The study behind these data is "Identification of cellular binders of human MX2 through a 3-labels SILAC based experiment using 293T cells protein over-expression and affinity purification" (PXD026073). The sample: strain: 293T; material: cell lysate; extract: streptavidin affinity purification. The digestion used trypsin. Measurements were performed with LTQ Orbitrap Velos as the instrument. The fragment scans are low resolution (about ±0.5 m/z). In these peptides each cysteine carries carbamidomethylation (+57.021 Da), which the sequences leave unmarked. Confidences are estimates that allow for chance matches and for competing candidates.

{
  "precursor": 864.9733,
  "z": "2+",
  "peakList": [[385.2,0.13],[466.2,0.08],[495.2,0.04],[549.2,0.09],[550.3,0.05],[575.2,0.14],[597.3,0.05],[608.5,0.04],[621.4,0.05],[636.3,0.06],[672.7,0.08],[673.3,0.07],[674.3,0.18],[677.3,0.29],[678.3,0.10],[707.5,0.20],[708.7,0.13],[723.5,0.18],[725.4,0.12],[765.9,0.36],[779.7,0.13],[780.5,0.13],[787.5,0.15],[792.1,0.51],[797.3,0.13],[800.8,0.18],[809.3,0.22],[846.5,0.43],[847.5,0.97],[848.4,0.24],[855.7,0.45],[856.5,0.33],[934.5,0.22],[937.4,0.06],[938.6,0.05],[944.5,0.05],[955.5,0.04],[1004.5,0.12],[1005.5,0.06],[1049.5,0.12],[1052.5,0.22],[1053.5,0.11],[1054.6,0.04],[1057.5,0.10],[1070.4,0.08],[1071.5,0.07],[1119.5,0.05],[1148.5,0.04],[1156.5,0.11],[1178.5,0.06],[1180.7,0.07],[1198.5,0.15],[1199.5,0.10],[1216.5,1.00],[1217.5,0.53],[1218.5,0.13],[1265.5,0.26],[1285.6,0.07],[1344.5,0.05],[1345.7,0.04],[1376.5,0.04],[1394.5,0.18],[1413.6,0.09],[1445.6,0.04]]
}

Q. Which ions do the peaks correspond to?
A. 385.2 -> b4, 495.2 -> b5-H2O, 549.2 -> y5, 550.3 -> y5 iso1, 672.7 -> y12^2, 677.3 -> y6, 678.3 -> y6 iso1, 707.5 -> b7-H2O, 723.5 -> y13^2, 725.4 -> b7, 779.7 -> y14^2, 792.1 -> y7, 855.7 -> p-H2O^2, 937.4 -> b9, 1004.5 -> y9, 1005.5 -> y9 iso1, 1052.5 -> b10, 1053.5 -> b10 iso1, 1119.5 -> y10, 1180.7 -> b11, 1198.5 -> y11-H2O, 1199.5 -> y11-H2O iso1, 1216.5 -> y11, 1217.5 -> y11 iso1, 1344.5 -> y12, 1345.7 -> y12 iso1, 1445.6 -> y13

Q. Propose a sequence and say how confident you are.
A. GILTKPDLVDKGTEDK - almost certain, 99%